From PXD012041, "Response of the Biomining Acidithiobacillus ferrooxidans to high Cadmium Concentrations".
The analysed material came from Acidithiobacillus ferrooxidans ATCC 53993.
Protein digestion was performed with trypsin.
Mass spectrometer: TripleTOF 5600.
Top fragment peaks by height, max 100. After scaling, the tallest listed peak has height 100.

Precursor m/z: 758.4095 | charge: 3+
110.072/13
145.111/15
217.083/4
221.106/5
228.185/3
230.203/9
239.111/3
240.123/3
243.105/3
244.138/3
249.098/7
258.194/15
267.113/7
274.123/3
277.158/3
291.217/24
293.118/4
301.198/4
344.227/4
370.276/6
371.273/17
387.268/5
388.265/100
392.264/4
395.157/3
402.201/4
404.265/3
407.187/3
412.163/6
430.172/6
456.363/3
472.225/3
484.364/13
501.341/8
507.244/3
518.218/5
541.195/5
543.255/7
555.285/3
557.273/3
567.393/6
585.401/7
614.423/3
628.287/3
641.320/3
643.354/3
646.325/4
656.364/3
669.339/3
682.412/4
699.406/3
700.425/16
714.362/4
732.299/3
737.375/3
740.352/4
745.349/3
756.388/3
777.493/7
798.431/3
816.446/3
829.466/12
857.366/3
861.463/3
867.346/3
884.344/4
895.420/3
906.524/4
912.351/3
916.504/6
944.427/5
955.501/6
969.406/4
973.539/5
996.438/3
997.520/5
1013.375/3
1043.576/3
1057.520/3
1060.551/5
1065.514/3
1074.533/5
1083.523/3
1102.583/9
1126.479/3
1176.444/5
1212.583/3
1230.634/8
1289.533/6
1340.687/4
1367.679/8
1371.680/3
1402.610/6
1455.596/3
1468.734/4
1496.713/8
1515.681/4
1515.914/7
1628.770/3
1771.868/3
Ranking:
1. (+144.10)-LIITDESGEQHEYLIPK(+144.10), probability 99%
Modified residues: an iTRAQ 4-plex tag on the N-terminus and an iTRAQ 4-plex tag on K17
Formula: C97[13C]6H165N23[15N]2O32
Intensity explained: 57%
Bond coverage: 16 of 16
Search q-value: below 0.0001
Species: Acidithiobacillus ferrooxidans
Neutral mass: 2272.207 Da
Matched peaks: immonium H (110.07); a1 (230.20); b1 (258.19); y1 (291.22); b2 (371.27); y2 (388.27); int HEY (430.17); a3 (456.36); b3 (484.36); y3 (501.34); int HEYL (543.26); b4-H2O (567.39); b4 (585.40); y4 (614.42); b5-H2O (682.41); b5 (700.43); y11-NH3^2+ (714.36); b12-NH3^2+ (740.35); y5 (777.49); b6 (829.47); y14^2+ (895.42); y6 (906.52); b7 (916.50); b8-H2O (955.50); b8 (973.54); y7 (1043.58); b9 (1102.58); b10 (1230.63); y10-NH3 (1340.69); b11 (1367.68); a12 (1468.73); b12 (1496.71); y14-H2O (1771.87)